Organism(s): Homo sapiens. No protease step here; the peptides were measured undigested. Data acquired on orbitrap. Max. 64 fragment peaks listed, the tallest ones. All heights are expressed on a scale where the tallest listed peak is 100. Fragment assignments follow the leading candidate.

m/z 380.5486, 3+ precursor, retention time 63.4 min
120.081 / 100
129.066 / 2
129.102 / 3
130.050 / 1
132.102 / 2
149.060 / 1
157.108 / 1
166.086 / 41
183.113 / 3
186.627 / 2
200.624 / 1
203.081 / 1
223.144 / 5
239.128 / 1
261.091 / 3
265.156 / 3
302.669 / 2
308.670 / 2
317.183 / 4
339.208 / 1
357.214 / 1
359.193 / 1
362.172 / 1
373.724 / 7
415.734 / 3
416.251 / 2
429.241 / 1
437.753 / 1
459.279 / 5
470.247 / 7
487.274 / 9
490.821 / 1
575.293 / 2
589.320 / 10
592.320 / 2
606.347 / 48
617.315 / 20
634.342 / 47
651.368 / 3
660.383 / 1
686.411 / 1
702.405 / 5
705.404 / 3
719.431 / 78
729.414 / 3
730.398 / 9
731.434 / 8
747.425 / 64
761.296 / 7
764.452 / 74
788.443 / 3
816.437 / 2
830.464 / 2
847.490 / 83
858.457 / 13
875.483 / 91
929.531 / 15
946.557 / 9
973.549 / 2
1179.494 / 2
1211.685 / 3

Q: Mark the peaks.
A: F immonium (120.081); b7 (875.483); a7 (847.490); a6 (719.431); b6 (747.425); a5 (606.347); b5 (634.342); y1 (166.086); b5-NH3 (617.315); b7-NH3 (858.457); b6-NH3 (730.398); b4 (487.274); b4-NH3 (470.247); a4 (459.279); b6-H2O (729.414); y2 (265.156); b5-H2O++ (308.670); b7-H2O++ (429.241); b2++ (157.108); b3++ (200.624)

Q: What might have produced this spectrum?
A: RRSSFLQVF - 99%

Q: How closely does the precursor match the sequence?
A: Theory gives m/z 380.5489; the error is then -0.7 ppm.

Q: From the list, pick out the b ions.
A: b2, b3, b4, b5, b6 and b7.

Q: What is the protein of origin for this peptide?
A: Protein transport protein Sec23A (SEC23A, Q15436), residues 585 to 593.